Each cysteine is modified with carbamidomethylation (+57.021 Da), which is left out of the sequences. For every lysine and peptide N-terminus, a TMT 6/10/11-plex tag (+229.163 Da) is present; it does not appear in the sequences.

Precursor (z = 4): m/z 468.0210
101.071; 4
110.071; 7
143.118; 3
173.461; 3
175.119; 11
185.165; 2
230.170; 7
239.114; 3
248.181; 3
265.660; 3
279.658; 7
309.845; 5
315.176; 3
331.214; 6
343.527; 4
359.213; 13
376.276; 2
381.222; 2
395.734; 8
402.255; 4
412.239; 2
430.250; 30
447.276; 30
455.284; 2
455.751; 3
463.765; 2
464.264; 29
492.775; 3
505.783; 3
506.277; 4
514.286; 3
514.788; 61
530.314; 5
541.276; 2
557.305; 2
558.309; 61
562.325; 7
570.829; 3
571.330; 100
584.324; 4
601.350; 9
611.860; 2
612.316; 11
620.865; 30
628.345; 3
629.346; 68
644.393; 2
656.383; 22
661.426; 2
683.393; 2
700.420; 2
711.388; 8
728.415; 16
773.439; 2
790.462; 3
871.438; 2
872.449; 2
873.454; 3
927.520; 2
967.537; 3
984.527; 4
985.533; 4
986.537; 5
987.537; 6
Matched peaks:
mz,ion
175.119,y1
331.214,y3(2+)
790.462,y4
395.734,y4(2+)
927.520,y5
464.264,y5(2+)
309.845,y5(3+)
514.788,y6(2+)
343.527,y6(3+)
571.330,y7(2+)
381.222,y7(3+)
620.865,y8(2+)
656.383,y9(2+)
359.213,b1
430.250,b2
558.309,b3
629.346,b4
728.415,b5
644.393,y3-NH3
773.439,y4-NH3
455.751,y5-NH3(2+)
505.783,y6-H2O(2+)
506.277,y6-NH3(2+)
562.325,y7-H2O(2+)
611.860,y8-H2O(2+)
412.239,b2-H2O
612.316,b4-NH3
711.388,b5-NH3
402.255,a2
530.314,a3
601.350,a4
700.420,a5
463.765,precursor-NH3(4+)
239.114,TH internal
101.071,immonium Q
110.071,immonium H
230.170,tag ion
Plausible peptides:
1) EAQAVLTHEKER (0.99)
Molecular formula: C75[13C]8H139N21[15N]2O25
Precursor mass error: +1.5 ppm
Intensity explained: 83%
Cleavages seen: 10 of 11
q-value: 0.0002
Order not shown by the fragments: K10-E11

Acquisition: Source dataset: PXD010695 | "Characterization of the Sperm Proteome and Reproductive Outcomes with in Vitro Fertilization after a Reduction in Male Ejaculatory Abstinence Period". In terms of species, the sample is from Homo sapiens. Sample conditions: material: sperm from semen; clinical group: normal. Protein cleavage by trypsin. MS instrument: Orbitrap Fusion | fragmentation: HCD.